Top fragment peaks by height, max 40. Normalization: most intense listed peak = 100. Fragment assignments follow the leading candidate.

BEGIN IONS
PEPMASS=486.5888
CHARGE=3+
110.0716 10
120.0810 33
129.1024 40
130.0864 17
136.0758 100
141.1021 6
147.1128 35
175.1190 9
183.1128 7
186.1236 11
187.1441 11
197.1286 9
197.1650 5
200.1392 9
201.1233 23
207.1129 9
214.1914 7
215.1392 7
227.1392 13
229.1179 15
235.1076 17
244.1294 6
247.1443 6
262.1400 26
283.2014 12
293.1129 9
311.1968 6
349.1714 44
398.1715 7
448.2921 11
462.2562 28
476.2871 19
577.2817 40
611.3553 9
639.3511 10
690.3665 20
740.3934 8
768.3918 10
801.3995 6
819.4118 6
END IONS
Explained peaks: 120.0810 F immonium, 129.1024 y1-H2O, 130.0864 y1-NH3, 136.0758 Y immonium, 147.1128 y1, 183.1128 IS-H2O internal, 201.1233 IS internal, 207.1129 SF-CO internal, 214.1914 a2, 229.1179 LD internal, 235.1076 SF internal, 244.1294 y2-H2O, 262.1400 y2, 293.1129 YE internal, 349.1714 y3, 398.1715 SFY internal, 448.2921 a4, 462.2562 y4, 476.2871 b4, 577.2817 y5, 611.3553 a5, 639.3511 b5, 690.3665 y6, 740.3934 a6, 768.3918 b6, 801.3995 y7-H2O, 819.4118 y7
Possible sequences: {"KISFYELDLSDK": "confident"}
Modifications: none
Calculated mass: 1456.7450 Da
Precursor error: -0.3 ppm
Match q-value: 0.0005
Measured neutral mass: 1456.745 Da
Stretches of unproven order: K1-F4

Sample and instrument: Species in the dataset: Spodoptera frugiperda and Trichoplusia ni. Sample conditions: strain: Sf21; material: cells; extract: tryptic peptides, high pH reversed-phase prefractionated; method: MaxQuant Andromeda peak list, HCD FTMS. Protein cleavage by trypsin. These are deconvoluted peaks, so an ion of higher charge, the precursor included, can appear at its 1+ m/z.